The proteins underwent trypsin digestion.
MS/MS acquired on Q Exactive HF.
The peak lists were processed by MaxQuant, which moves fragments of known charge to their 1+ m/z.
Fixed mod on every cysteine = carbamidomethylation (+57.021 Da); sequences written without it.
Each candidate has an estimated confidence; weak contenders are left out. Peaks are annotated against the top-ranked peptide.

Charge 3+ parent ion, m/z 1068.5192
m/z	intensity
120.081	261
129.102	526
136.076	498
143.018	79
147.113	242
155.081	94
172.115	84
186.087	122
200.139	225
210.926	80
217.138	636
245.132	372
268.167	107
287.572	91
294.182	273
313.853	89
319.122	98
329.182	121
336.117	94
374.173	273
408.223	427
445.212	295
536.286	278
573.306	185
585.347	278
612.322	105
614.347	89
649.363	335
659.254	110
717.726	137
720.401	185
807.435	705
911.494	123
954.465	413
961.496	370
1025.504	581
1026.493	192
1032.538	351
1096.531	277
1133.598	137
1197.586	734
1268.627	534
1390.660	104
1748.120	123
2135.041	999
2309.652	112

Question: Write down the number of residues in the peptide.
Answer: A total of 30 residues.

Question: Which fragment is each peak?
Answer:
147.11: y1
294.18: y2
408.22: y3
536.29: y4
649.36: y5
720.40: y6
807.44: y7
954.47: y8
1025.50: y9
1096.53: y10
1197.59: y11
1268.63: y12
245.13: b2
374.17: b3
445.21: b4
573.31: b5
911.49: b9
129.10: y1-H2O
1032.54: y10-CH4SO
1133.60: y11-CH4SO
217.14: a2
155.08: int PG
186.09: int GQ
200.14: int AK
268.17: int PGI
329.18: int EAK
336.12: int YGD
120.08: Imm-F
136.08: Imm-Y

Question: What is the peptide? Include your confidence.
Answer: MIEAKPGIAFVEYGDEGQATAAM[+15.9949]SALQNFK
ID confidence: 99%